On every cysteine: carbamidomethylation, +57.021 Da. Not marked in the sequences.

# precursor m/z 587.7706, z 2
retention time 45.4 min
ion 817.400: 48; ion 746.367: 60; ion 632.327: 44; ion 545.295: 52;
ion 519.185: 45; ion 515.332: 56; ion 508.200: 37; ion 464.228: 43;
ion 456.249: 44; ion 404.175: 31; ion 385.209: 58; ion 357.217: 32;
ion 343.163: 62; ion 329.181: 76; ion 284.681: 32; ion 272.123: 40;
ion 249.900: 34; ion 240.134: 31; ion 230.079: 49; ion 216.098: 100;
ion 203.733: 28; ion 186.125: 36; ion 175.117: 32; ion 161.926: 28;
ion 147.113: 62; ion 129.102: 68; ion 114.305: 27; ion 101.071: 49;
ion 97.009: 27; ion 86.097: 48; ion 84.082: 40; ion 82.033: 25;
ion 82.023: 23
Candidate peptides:
#1 DNQANSPDSVK	near certain
Chemical formula: C46H75N15O21
Precursor error: +0.4 ppm
Bonds covered: 6 of 10
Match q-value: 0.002
Organism: Saccharomyces cerevisiae
Precursor neutral mass: 1173.527 Da
Residues the ladder does not order: D1-N2, P7-V10
Peak assignments: 84.08: immonium K-NH3; 101.07: immonium Q; 129.10: y1-H2O; 147.11: y1; 230.08: b2; 464.23: y9-H2O 2+; 545.30: y5; 632.33: y6; 746.37: y7; 817.40: y8

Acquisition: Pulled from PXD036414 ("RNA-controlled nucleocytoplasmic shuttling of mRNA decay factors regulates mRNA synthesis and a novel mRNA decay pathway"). organism=Saccharomyces cerevisiae. Experimental condition: treatment: anti-FLAG pull-down (bait Xrn1-FLAG); extract: SDS-PAGE in-gel tryptic digest. Enzyme: trypsin. These are HCD spectra acquired on Q Exactive.